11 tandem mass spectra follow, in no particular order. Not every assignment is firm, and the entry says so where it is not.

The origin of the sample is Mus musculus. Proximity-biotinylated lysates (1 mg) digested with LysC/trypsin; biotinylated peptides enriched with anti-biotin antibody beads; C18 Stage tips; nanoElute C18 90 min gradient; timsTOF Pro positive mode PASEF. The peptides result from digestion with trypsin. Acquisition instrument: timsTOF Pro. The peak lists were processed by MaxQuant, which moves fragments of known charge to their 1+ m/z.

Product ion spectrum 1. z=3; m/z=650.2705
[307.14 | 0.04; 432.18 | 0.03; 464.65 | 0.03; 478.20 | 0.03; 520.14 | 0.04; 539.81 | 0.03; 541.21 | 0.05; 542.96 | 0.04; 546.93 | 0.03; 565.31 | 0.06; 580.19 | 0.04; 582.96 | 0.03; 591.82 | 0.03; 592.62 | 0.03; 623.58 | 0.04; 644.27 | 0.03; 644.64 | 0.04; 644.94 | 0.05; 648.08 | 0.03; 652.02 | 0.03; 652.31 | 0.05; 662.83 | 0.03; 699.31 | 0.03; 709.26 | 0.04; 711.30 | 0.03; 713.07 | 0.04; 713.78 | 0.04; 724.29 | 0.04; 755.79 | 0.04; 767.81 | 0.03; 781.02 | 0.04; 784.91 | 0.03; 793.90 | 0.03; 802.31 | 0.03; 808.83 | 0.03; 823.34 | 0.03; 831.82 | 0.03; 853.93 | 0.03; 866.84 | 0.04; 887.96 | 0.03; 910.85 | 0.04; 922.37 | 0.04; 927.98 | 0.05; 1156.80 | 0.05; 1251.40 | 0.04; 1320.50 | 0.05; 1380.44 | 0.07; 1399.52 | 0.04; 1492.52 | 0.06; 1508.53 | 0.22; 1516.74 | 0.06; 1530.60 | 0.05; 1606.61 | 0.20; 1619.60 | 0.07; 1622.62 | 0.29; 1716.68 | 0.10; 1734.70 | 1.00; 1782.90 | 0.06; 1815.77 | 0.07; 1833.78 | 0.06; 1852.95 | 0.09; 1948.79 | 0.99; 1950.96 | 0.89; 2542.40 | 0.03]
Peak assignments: -
Proposed sequence: unknown

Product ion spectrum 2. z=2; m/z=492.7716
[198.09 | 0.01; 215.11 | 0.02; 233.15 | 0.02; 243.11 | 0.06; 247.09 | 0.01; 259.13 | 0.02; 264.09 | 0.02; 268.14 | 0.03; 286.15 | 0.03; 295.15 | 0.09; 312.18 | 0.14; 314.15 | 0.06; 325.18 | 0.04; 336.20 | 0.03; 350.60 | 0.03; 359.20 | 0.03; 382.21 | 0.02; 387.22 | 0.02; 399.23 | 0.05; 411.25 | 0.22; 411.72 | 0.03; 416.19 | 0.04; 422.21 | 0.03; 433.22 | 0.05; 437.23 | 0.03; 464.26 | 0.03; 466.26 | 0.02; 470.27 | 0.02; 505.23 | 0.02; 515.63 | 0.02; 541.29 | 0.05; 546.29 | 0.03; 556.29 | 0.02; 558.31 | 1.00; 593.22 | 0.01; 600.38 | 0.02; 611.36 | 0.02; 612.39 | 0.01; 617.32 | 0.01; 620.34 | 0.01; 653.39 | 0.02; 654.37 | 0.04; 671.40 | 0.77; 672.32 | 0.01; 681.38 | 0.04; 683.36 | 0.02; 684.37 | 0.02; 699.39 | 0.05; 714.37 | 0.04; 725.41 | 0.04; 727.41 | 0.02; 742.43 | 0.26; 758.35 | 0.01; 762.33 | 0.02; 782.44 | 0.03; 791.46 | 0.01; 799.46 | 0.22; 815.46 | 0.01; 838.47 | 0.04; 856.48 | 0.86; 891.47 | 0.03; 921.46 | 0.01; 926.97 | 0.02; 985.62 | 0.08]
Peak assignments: -
Proposed sequence: none found

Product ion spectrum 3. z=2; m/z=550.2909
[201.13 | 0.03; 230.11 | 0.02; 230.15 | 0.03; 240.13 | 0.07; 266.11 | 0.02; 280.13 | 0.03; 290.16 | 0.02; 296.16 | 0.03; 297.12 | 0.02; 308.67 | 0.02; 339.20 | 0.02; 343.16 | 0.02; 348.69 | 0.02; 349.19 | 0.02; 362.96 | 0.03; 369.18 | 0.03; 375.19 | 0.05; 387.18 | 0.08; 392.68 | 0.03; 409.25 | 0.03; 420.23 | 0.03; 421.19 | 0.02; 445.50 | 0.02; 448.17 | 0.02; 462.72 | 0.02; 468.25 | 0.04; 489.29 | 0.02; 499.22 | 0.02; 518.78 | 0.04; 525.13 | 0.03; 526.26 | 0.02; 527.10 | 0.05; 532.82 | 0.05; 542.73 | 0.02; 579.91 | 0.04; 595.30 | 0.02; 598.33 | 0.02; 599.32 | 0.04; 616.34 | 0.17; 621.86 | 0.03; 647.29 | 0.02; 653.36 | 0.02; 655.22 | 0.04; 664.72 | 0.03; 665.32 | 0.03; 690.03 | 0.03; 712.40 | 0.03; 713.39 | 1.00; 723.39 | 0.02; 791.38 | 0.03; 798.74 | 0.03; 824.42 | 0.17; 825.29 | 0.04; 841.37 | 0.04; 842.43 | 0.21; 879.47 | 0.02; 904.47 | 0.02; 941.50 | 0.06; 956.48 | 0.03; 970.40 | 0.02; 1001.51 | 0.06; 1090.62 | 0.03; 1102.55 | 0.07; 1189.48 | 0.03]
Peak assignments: 230.15 a_3, 240.13 b_3-H2O, 308.67 y_5++, 339.20 internal PQL, 348.69 y_6-NH3++, 369.18 b_4-H2O, 375.19 y_3, 387.18 b_4, 598.33 y_5-H2O, 599.32 y_5-NH3, 616.34 y_5, 713.39 y_6, 824.42 y_7-H2O, 842.43 y_7, 941.50 y_8
Proposed sequence: GTVEPQLEAR [good]
PTMs: none | Source protein: Filamin-A (Flna, Q8BTM8) | Stretches of unproven order: G1-T2, Q6-L7, E8-R10

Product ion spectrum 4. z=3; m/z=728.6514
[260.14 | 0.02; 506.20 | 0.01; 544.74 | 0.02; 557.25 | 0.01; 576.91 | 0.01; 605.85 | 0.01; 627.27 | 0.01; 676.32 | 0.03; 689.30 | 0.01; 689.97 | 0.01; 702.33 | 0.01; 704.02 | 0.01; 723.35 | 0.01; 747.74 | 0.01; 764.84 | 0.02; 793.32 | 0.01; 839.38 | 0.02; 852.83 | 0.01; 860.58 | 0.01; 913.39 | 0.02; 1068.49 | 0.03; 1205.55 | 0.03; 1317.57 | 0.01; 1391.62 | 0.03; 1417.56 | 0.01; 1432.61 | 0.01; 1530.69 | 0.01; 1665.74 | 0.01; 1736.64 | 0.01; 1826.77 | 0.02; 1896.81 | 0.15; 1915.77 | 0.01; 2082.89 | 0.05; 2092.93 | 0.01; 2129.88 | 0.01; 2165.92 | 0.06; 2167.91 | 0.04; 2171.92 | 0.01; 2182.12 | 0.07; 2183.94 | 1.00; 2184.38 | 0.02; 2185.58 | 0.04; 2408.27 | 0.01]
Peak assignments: -
Proposed sequence: not identified

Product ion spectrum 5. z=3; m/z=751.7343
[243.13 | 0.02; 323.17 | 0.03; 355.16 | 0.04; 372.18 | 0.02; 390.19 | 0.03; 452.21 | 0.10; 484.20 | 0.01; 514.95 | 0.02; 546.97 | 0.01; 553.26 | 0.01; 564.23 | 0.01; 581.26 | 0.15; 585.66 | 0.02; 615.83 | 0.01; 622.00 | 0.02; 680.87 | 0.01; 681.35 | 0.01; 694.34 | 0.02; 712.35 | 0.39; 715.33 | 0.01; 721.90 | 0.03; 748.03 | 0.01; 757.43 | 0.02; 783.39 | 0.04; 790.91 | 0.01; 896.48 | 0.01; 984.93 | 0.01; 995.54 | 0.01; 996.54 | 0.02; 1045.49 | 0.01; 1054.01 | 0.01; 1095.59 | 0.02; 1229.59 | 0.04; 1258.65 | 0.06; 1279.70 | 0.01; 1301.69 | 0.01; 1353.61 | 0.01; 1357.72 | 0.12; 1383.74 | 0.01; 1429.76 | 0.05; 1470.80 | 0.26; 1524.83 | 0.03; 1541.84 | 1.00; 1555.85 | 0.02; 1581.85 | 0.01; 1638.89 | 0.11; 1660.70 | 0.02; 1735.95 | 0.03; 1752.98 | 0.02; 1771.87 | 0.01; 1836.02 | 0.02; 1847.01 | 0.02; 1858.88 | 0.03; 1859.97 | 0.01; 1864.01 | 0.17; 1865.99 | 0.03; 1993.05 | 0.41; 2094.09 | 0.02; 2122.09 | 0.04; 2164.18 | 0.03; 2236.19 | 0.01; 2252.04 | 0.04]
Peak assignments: -
Proposed sequence: none found

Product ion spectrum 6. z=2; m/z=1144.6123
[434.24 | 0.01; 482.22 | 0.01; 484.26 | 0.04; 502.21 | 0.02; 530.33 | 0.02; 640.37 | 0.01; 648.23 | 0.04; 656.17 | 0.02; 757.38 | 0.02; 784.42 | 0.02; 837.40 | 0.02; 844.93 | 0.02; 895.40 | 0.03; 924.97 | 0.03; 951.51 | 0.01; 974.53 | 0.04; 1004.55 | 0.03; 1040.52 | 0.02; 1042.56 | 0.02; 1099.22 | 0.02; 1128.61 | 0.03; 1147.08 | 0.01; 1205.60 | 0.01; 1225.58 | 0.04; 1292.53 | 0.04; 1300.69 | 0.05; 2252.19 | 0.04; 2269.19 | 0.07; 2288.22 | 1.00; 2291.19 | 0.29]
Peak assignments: -
Proposed sequence: unidentified

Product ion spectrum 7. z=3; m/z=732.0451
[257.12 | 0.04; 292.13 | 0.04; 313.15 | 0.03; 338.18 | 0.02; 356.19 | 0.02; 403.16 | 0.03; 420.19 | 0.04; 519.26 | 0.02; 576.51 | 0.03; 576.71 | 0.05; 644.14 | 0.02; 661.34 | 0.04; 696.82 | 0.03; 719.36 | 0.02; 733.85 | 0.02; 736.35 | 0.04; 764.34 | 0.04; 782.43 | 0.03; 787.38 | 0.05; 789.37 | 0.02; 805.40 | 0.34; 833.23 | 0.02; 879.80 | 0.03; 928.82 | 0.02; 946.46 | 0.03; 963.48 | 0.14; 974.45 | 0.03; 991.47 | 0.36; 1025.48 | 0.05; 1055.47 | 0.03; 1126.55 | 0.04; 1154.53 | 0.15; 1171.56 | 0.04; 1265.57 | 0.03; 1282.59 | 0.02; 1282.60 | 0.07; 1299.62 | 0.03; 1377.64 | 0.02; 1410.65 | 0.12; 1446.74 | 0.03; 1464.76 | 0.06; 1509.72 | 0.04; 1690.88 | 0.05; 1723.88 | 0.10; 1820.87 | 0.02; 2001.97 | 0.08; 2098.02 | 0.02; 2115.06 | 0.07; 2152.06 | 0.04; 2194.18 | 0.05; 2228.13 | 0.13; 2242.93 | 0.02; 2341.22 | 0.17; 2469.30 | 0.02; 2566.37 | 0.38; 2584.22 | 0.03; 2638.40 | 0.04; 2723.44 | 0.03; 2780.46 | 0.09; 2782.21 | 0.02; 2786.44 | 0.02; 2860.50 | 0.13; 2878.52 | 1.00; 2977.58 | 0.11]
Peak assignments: -
Proposed sequence: no reliable match

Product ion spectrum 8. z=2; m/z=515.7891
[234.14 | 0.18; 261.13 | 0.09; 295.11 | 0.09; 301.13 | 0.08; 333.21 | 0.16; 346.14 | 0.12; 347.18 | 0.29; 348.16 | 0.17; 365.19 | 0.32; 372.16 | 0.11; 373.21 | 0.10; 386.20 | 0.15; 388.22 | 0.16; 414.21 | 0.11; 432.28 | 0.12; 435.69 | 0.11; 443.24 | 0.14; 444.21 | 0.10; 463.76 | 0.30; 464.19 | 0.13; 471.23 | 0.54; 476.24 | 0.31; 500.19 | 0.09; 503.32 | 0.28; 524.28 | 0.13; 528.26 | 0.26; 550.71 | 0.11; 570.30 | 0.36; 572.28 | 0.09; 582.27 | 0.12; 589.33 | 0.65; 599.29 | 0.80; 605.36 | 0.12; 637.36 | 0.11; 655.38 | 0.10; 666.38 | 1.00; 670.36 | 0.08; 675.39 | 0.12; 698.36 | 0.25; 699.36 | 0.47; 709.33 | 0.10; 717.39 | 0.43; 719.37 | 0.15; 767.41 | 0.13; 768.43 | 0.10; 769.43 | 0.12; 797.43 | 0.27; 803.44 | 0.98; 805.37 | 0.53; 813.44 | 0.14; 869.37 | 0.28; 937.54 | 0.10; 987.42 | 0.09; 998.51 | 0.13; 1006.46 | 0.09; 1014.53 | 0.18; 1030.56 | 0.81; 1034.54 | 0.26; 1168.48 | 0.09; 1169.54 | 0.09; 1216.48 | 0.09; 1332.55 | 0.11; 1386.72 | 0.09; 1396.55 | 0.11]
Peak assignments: -
Proposed sequence: unassigned

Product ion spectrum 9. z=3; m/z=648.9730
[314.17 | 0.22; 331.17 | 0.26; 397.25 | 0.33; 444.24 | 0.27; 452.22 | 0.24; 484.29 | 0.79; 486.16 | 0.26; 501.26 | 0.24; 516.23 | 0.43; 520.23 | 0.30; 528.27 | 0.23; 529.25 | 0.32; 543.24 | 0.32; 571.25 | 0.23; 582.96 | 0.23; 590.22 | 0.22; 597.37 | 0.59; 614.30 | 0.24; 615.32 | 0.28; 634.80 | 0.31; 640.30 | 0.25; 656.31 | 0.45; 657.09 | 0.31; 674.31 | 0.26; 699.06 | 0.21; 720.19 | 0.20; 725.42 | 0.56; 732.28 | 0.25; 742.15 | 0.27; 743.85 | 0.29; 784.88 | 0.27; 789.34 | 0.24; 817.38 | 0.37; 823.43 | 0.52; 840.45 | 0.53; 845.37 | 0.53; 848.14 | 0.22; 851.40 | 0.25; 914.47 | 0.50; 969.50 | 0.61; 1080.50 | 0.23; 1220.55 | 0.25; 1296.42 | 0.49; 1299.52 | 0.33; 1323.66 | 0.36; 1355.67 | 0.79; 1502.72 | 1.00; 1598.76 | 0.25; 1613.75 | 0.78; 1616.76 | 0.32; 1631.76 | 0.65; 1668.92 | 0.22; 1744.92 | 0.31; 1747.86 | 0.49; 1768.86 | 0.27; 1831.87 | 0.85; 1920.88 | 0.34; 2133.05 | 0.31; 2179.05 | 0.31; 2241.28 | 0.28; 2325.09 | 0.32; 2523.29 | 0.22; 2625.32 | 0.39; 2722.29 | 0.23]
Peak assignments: -
Proposed sequence: unidentified

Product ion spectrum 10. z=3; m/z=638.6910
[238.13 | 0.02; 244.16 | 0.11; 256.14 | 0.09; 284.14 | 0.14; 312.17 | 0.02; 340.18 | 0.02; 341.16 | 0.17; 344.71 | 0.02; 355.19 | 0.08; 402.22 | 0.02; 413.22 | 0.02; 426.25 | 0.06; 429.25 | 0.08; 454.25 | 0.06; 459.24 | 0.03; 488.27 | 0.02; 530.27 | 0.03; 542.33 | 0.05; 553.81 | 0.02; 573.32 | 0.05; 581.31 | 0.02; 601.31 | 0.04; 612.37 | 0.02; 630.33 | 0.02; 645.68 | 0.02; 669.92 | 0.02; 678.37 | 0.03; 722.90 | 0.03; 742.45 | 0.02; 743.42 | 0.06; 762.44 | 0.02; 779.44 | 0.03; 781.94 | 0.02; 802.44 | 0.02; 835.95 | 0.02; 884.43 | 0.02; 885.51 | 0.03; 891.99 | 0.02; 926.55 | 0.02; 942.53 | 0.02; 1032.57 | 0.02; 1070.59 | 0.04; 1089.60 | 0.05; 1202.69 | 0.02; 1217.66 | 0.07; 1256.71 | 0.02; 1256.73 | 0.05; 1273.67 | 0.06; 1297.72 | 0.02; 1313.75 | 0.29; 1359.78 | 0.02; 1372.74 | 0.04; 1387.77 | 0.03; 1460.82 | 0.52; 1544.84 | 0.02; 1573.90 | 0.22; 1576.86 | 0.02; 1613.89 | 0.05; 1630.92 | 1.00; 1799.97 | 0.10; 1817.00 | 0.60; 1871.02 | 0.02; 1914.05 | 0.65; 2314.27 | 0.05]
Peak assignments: -
Proposed sequence: unassigned

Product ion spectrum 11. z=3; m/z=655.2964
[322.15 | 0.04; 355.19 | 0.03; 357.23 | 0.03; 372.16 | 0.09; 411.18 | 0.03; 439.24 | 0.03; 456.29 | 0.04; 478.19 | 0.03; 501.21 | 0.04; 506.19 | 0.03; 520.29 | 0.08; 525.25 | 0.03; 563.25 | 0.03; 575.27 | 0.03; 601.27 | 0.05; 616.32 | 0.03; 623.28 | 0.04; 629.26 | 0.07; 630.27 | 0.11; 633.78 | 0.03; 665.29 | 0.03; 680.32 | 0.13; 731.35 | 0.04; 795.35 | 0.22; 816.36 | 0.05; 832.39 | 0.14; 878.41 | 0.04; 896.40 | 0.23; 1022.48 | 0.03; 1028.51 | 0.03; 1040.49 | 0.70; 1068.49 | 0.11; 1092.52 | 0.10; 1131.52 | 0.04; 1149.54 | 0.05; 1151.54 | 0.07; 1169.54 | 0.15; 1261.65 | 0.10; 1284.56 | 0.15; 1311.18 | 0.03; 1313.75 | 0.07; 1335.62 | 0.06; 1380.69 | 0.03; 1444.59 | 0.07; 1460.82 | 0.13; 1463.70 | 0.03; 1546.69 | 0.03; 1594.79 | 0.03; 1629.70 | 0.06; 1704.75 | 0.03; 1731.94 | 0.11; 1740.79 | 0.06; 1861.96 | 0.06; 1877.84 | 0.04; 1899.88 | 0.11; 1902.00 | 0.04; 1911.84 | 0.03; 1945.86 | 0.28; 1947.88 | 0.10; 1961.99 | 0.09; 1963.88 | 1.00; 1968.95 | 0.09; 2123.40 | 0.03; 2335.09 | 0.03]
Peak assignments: -
Proposed sequence: no confident match